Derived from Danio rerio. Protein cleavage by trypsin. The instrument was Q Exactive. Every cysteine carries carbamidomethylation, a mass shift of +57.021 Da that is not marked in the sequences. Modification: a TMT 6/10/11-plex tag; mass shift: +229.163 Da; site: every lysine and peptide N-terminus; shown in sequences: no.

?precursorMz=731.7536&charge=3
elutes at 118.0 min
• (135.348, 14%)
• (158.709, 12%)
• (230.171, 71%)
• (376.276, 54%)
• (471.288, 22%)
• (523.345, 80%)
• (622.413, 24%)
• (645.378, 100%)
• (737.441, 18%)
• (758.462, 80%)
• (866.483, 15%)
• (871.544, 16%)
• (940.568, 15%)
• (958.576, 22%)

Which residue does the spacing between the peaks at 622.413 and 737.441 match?
The spacing of 115.028 matches aspartate (D), whose residue mass is 115.027.

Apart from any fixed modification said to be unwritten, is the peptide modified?
No, none to report.

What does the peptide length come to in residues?
16 residues long.

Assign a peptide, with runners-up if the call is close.
TVSQLLSAVQAEDVFK (99%)

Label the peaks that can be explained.
whole tag = 230.17; y1 = 376.28; y2 = 523.35; y3 = 622.41; b4 = 645.38; y4 = 737.44; b5 = 758.46; y5 = 866.48; b6 = 871.54; b7-H2O = 940.57; b7 = 958.58

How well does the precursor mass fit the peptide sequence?
The calculated m/z is 731.7559, so the error is -3.1 ppm.

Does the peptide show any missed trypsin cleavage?
No, none.

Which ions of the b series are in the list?
b4, b5, b6 and b7.